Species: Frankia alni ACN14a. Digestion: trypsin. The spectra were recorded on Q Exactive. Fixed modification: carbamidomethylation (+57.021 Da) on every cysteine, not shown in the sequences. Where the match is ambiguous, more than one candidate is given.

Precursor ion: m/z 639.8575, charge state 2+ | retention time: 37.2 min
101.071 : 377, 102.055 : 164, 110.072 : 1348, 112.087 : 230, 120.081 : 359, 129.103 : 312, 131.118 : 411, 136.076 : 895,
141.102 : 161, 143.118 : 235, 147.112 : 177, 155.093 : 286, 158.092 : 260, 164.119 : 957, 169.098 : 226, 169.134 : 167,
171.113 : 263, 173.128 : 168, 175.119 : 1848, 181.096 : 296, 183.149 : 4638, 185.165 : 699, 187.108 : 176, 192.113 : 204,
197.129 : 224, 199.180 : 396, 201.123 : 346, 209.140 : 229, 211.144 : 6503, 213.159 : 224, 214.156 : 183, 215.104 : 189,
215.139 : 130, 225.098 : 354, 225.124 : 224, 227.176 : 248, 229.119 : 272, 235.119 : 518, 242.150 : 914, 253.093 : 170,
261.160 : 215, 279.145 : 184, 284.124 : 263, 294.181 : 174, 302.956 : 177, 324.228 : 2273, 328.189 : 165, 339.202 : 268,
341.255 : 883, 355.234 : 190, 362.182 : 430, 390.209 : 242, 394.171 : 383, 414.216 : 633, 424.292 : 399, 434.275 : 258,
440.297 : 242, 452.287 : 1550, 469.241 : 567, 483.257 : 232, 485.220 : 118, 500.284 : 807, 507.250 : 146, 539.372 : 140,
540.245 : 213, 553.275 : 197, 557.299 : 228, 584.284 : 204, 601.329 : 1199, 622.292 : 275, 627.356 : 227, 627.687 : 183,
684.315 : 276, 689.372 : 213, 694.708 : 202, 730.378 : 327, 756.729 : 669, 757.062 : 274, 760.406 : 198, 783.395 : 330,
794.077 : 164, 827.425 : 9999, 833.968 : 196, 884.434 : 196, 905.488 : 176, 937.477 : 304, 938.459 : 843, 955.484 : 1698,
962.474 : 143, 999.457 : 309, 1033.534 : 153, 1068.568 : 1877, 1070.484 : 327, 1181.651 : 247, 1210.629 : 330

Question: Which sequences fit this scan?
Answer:
- PLLQPETPVER [confident]

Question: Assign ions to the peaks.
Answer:
| m/z | ion |
|---|---|
| 175.119 | y1 |
| 500.284 | y4 |
| 601.329 | y5 |
| 730.378 | y6 |
| 827.425 | y7 |
| 414.216 | y7 2+ |
| 955.484 | y8 |
| 1068.568 | y9 |
| 1181.651 | y10 |
| 211.144 | b2 |
| 324.228 | b3 |
| 452.287 | b4 |
| 158.092 | y1-NH3 |
| 483.257 | y4-NH3 |
| 937.477 | y8-H2O |
| 938.459 | y8-NH3 |
| 469.241 | y8-H2O 2+ |
| 434.275 | b4-H2O |
| 183.149 | a2 |
| 424.292 | a4 |
| 169.134 | internal PV-CO |
| 197.129 | internal PV |
| 199.180 | internal LL-CO |
| 201.123 | internal VE-CO |
| 214.156 | internal LQ-CO |
| 227.176 | internal LL |
| 229.119 | internal VE |
| 242.150 | internal LQ |
| 339.202 | internal LQP |
| 355.234 | internal LLQ |
| 101.071 | Imm-Q |
| 102.055 | Imm-E |
| 112.087 | Imm-R-NH3 |

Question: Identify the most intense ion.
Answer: At m/z 827.425: y7, corresponding to the last 7 residues (PETPVER), charge 1+.

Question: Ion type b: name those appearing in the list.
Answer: b2, b3 and b4.